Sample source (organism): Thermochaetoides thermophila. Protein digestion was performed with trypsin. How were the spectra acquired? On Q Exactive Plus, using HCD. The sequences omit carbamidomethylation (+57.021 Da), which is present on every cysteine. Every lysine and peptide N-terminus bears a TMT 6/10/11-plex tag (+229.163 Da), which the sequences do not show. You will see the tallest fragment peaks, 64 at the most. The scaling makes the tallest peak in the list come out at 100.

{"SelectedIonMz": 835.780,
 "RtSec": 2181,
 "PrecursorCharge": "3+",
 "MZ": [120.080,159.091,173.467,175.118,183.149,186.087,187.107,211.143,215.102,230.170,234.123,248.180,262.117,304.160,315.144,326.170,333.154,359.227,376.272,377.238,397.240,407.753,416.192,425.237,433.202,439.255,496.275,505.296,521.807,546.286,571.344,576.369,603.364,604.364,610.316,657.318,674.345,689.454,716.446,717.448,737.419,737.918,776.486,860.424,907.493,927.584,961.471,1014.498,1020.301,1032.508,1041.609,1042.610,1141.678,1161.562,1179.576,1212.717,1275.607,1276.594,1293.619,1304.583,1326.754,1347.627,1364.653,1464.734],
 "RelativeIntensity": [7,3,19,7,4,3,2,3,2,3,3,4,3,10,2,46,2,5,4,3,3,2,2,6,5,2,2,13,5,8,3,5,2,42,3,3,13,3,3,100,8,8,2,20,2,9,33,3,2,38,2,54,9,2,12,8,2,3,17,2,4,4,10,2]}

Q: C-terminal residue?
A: The residue is arginine (R).

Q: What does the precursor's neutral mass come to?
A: It comes to 2504.318 Da, via (m/z − 1.00728) × 3.

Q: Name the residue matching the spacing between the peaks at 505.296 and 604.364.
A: A residue mass of 99.068, that of valine (V), matches the observed gap of 99.068.

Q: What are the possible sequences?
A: FQVLPLDVANFATWQLEER (confidence 99%)

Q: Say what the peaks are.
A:
immonium F: 120.080
immonium W: 159.091
y1: 175.118
internal LP-CO: 183.149
internal AN: 186.087
internal DV-CO: 187.107
internal LP: 211.143
internal DV: 215.102
cleaved tag: 230.170
internal NF-CO: 234.123
internal NF: 262.117
y2: 304.160
internal WQ: 315.144
internal PLD: 326.170
internal ANF: 333.154
b1: 377.238
internal TWQ: 416.192
internal PLDV: 425.237
y3: 433.202
internal LPLD: 439.255
internal PLDVA: 496.275
b2: 505.296
y4: 546.286
a3: 576.369
b3: 604.364
internal PLDVAN: 610.316
y5-NH3: 657.318
y5: 674.345
a4: 689.454
b4: 717.448
y6: 860.424
b6: 927.584
y7: 961.471
y8-H2O: 1014.498
y8: 1032.508
b7: 1042.610
b8: 1141.678
y9-H2O: 1161.562
y9: 1179.576
b9: 1212.717
y10-H2O: 1275.607
y10-NH3: 1276.594
y10: 1293.619
b10: 1326.754
y11-NH3: 1347.627
y11: 1364.653

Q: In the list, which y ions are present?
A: y1, y2, y3, y4, y5, y6, y7, y8, y9, y10 and y11.

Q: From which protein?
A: tRNA (adenine(58)-N(1))-methyltransferase non-catalytic subunit TRM6 (CTHT_0020790, G0S3F1, Chaetomium thermophilum), residues 195 to 213.

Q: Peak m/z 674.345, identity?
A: The peak at m/z 674.345 is the ion y5, which here means the last 5 residues (QLEER), charge 1+.

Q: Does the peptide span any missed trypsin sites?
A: No, none.